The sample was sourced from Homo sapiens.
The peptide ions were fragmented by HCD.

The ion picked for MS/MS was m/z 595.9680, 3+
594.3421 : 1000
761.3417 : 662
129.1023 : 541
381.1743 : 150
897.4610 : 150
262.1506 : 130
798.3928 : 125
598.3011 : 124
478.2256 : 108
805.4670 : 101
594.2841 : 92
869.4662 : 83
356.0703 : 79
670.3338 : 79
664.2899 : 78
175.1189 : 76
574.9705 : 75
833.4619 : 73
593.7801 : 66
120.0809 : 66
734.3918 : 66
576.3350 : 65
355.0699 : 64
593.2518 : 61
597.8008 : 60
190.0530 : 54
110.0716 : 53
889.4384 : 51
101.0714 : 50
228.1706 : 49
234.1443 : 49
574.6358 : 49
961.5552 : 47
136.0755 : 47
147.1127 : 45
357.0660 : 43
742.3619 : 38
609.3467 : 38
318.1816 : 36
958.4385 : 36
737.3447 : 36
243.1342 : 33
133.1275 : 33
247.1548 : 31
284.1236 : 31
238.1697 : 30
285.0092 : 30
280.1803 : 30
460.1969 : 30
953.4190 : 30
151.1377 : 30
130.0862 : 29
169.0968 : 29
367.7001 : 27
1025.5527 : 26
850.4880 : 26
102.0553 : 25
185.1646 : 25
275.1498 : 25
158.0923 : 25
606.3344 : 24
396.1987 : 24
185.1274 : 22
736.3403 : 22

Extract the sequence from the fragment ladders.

Taking the precursor at m/z 595.9680 with its charge of 3+, we get a neutral mass of 1784.882 Da.

y series, C-terminal residue first, counted from water plus a proton (19.018):
y1 175.1189: +156.1011 = R
y2 262.1506: +87.0317 = S
y4 478.2256: +216.0750 = a gap that fits D + T, or E + S (order open)
y5 593.2518: +115.0262 = D
y6 664.2899: +71.0381 = A
y7 761.3417: +97.0518 = P
y8 889.4384: +128.0967 = K
From the final y ion to the full peptide (MH+): 896.45 = residues left unassigned

b series from the N-terminal end, starting value H+ (1.007):
b1 190.0530: +189.0457 = M(+15.99) with the terminal +42.01
b3 460.1969: +270.1439 = a gap that fits N + R (order open)
b5 670.3338: +210.1369 = a gap that fits L/I + P (order open)
b6 798.3928: +128.0590 = Q
b7 897.4610: +99.0682 = V
b8 1025.5527: +128.0917 = K

Reading, N- to C-terminus: (+42.01)-M(+15.99){270.1439}{210.1369}QVKPAD{216.0750}SR (unresolved stretches are given as masses).

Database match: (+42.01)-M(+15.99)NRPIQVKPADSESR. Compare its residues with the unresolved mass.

270.1439 Da is NR, whose residues add up to 270.144.
210.1369 Da is PI, whose residues add up to 210.137.
216.0750 Da is SE, whose residues add up to 216.075.
Its calculated mass is 1784.884 Da, and the precursor gives 1784.882.

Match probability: 0.99
Matched peaks: 761.34 y7, 381.17 y7²⁺, 897.46 b7, 262.15 y2, 798.39 b6, 478.23 y4, 869.47 a7, 670.33 b5, 664.29 y6, 175.12 y1, 574.97 precursor-CH4SO³⁺+i, 833.46 b7-CH4SO, 734.39 b6-CH4SO, 593.25 y5, 190.05 b1, 889.44 y8, 101.07 Q immonium, 574.64 precursor-CH4SO³⁺, 961.56 b8-CH4SO, 284.12 int PAD, 460.20 b3, 1025.55 b8, 102.06 E immonium, 158.09 y1-NH3, 606.33 b5-CH4SO, 396.20 b3-CH4SO